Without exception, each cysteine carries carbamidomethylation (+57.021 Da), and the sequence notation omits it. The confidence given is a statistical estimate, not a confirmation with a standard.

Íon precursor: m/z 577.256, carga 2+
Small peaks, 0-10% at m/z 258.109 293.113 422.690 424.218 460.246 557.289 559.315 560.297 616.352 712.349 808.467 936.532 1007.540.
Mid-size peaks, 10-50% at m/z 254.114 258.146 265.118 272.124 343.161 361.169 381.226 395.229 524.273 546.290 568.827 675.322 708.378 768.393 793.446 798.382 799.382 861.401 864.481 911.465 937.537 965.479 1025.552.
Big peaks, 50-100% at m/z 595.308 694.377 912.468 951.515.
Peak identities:
560.30  y4
675.32  y5 +D
861.40  y6 +W
293.11  b2 +EY
422.69  y6-NH3^2+
265.12  a2
Putative peptide: EYWDFTHR, probability 90%
Mods: none | Matched intensity: 9% | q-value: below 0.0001
Likely also present: TTSAVVAEFTK (2+, m/z 577.30): b4 361.17, y3 395.23, y4 524.27, y5 595.31, y6 694.38, y7 793.45, y8 864.48, y9 951.52

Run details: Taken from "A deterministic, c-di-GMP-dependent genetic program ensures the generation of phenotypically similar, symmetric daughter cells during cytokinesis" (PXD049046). The sample is from Myxococcus xanthus. Sample details: material: cells; treatment: biotin 100 µM and cephalexin 35 µg/ml; time: 4 h; medium: 1% CTT liquid medium; extract: streptavidin enrichment of biotinylated proteins, on-bead tryptic digest. The digesting enzyme was trypsin. Mass spectrometer Orbitrap Exploris 480, fragmentation HCD.